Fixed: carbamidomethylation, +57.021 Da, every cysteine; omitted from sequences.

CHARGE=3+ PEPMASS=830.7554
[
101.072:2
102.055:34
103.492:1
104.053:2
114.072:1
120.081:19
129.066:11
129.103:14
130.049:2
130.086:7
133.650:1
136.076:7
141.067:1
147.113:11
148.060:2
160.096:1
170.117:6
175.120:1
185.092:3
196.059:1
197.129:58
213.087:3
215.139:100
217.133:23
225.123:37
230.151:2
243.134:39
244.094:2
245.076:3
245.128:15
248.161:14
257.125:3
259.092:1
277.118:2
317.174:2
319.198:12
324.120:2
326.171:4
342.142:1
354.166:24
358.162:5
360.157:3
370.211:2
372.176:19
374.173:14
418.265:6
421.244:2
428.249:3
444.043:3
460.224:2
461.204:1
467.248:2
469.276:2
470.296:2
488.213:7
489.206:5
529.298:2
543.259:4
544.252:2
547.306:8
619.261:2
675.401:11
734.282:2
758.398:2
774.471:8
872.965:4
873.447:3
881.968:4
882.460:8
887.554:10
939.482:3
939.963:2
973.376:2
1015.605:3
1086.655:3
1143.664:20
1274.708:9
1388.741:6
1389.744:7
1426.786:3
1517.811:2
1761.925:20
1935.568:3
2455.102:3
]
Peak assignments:
- 147.113: y1 +K
- 248.161: y2 +T
- 319.198: y3 +A
- 418.265: y4 +V
- 547.306: y5 +E
- 675.401: y6 +K
- 774.471: y7 +V
- 887.554: y8 +L
- 1015.605: y9 +Q
- 1086.655: y10 +A
- 1143.664: y11 +G
- 1274.708: y12 +M
- 1388.741: y13 +N
- 1517.811: y14 +E
- 1761.925: y16 +PF
- 243.134: b2 +EI
- 372.176: b3 +E
- 129.103: y1-H2O
- 130.086: y1-NH3
- 230.151: y2-H2O
- 529.298: y5-H2O
- 872.965: y16-NH3 2+
- 225.123: b2-H2O
- 354.166: b3-H2O
- 467.248: b4-H2O
- 102.055: a1
- 215.139: a2
- 129.066: int(GA)
- 185.092: int(DP-CO)
- 213.087: int(DP)
- 217.133: int(PF-CO)
- 244.094: int(EN)
- 245.076: int(ED)
- 245.128: int(PF)
- 257.125: int(GAQ)
- 277.118: int(FE)
- 358.162: int(LED)
- 360.157: int(DPF)
- 374.173: int(PFE)
- 428.249: int(KEVA)
- 470.296: int(LVKE)
- 488.213: int(PFEN)
- 101.072: imm(Q)
- 104.053: imm(M)
- 120.081: imm(F)
- 1389.744: y13 isotope
Sequence: EIELEDPFENMGAQLVKEVATK (prob. 99%)
Mods: none
Calculated monoisotopic mass: 2489.2360 Da
Precursor mass error: +3.4 ppm
Explained intensity: 78%
Bonds covered: 17 of 21
Protein match: Chaperonin GroEL (groL, A0A0B7GQ81)

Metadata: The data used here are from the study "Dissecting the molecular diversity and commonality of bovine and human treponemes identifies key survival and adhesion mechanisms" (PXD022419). The sample: material: cell pellet. The digesting enzyme was trypsin. Recorded on Q Exactive.